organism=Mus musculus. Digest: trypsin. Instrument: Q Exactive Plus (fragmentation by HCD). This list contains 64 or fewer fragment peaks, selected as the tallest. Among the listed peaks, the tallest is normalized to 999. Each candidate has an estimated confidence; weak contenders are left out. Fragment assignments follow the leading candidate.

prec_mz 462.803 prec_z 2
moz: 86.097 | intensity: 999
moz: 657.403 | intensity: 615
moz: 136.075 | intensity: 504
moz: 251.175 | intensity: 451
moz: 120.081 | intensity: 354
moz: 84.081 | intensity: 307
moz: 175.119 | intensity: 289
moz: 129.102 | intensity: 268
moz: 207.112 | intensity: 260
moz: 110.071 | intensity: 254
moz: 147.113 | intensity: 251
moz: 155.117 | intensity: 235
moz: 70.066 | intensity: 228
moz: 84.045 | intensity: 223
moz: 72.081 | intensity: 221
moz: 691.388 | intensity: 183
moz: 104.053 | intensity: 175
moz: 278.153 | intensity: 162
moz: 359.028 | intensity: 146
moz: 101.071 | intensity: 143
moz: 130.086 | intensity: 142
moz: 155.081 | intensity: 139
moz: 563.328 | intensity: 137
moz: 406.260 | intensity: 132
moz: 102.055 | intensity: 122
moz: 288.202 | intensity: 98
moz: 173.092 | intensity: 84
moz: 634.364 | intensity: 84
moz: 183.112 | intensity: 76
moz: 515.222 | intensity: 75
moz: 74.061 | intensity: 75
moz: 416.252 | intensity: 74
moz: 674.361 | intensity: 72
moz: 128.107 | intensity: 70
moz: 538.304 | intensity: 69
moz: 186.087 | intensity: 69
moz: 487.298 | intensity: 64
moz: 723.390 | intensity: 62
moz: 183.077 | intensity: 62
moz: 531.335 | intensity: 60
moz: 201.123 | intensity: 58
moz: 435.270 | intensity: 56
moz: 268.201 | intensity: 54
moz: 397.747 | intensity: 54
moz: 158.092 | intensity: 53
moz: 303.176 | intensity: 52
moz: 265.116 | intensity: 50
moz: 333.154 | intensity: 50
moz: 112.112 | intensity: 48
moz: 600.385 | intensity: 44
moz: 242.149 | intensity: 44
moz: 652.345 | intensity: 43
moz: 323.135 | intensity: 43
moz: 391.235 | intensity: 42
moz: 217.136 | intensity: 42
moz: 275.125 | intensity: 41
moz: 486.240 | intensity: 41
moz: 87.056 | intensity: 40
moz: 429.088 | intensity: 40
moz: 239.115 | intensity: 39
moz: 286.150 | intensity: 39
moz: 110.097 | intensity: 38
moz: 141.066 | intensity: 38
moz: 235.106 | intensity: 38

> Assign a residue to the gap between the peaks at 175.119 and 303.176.
The two peaks differ by 128.057; this matches glutamine (Q), residue mass 128.059.

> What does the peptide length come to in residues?
It contains 8 residues.

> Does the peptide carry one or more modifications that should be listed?
Modifications to report: none.

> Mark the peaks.
y(1) +R = 175.119 | y(2) +Q = 303.176 | y(4) +AL = 487.298 | y(5) +L = 600.385 | y(1)-NH3 = 158.092 | y(2)-NH3 = 286.150 | immonium P = 70.066 | immonium V = 72.081 | immonium Q-NH3 = 84.045 | immonium K-NH3 = 84.081 | immonium L/I = 86.097 | immonium Q = 101.071

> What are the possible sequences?
KPVLALQR, 95%

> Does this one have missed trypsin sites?
Zero.

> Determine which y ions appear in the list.
y1, y2, y4 and y5.